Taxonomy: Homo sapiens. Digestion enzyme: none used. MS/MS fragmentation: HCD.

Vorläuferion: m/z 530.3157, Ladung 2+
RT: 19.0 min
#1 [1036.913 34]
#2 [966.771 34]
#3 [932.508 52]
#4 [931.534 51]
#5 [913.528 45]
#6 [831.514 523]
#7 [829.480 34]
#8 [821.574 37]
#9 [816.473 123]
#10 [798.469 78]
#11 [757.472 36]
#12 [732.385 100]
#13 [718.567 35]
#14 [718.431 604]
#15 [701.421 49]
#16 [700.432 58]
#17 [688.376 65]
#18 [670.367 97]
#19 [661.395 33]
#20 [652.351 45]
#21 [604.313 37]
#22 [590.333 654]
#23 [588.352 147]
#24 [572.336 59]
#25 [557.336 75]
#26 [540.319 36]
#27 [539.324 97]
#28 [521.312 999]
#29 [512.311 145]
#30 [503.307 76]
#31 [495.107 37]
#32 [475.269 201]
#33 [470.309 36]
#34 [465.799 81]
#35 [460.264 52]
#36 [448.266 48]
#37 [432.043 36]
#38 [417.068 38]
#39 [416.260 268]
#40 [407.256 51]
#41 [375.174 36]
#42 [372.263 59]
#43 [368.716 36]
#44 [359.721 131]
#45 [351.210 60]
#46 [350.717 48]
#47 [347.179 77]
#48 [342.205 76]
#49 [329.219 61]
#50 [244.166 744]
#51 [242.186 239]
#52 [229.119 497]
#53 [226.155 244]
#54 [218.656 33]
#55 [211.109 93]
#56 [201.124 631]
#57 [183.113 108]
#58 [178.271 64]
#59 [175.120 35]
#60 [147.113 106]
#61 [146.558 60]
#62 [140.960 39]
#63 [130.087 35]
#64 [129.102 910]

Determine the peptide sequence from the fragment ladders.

The precursor, m/z 530.3157 with charge state 2+, has neutral mass 1058.617 Da.

We read the y series from the C-terminus, starting from water plus a proton (19.018):
y1 147.113: +128.095 = K
y2 244.166: +97.053 = P
y3 372.263: +128.097 = K
y4 503.307: +131.044 = M
y5 590.333: +87.026 = S
y6 718.431: +128.098 = K
y7 831.514: +113.083 = L/I
From: last y ion; to: whole peptide (MH+); difference: 228.11 = a gap, perhaps D + L/I, or E + V, or M + P

From a start of one proton (1.007), the b ions read from the N-terminal end:
b2 229.119: +228.112 = a gap, perhaps D + L/I, or E + V, or M + P
b3 342.205: +113.086 = L/I
b4 470.309: +128.104 = K
b5 557.336: +87.027 = S
b6 688.376: +131.040 = M
b7 816.473: +128.097 = K
b8 913.528: +97.055 = P
Final b -> MH+ less water: 128.09 = K

Partial sequence: <gap 228.112>LKSMKPK. L = Leu or Ile.

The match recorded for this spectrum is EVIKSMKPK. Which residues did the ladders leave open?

EV accounts for the 228.112 gap (calc. 228.111).
The peptide's calculated mass is 1058.616 Da.

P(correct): 0.99
Matched peaks: y1 at 147.113, y2 at 244.166, y3 at 372.263, y4 at 503.307, y5 at 590.333, y6 at 718.431, y6++ at 359.721, y7 at 831.514, y7++ at 416.260, y8++ at 465.799, b2 at 229.119, b3 at 342.205, b4 at 470.309, b5 at 557.336, b6 at 688.376, b7 at 816.473, b8 at 913.528, y1-H2O at 129.102, y1-NH3 at 130.087, y2-H2O at 226.155, y5-H2O at 572.336, y6-H2O at 700.432, y6-H2O++ at 350.717, y6-NH3++ at 351.210, y7-H2O++ at 407.256, b2-H2O at 211.109, b5-H2O at 539.324, b6-H2O at 670.367, b7-H2O at 798.469, b8-H2O++ at 448.266, a2 at 201.124, p-H2O++ at 521.312, IK internal at 242.186, IKS internal at 329.219, KSM internal at 347.179, IKSM internal at 460.264